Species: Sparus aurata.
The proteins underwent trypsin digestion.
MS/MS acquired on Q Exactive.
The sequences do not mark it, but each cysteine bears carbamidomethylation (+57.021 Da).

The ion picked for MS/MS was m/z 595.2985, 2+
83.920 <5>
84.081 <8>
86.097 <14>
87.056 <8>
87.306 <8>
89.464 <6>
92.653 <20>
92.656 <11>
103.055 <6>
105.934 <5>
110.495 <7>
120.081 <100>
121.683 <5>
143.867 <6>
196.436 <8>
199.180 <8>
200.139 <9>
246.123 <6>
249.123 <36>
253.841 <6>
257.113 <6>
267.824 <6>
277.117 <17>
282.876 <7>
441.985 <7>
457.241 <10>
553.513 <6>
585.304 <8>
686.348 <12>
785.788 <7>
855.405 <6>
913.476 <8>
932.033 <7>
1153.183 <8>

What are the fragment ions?
| m/z | ion |
|---|---|
| 457.24 | y3+ +YFK |
| 585.30 | y4+ +Q |
| 686.35 | y5+ +T |
| 913.48 | y7+ +NL |
| 277.12 | b2+ +FE |
| 249.12 | a2+ |
| 84.08 | imm K-NH3 |
| 86.10 | imm L/I |
| 87.06 | imm N |
| 120.08 | imm F |

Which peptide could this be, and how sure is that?
FENLTQYFK (firm)

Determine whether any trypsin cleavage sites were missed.
No site was missed.

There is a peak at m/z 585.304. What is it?
The ion y4+ gives the peak at m/z 585.304; it corresponds to the last 4 residues (QYFK), charge 1+.

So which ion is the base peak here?
The ion imm F gives the peak at m/z 120.081; it corresponds to the immonium ion of phenylalanine.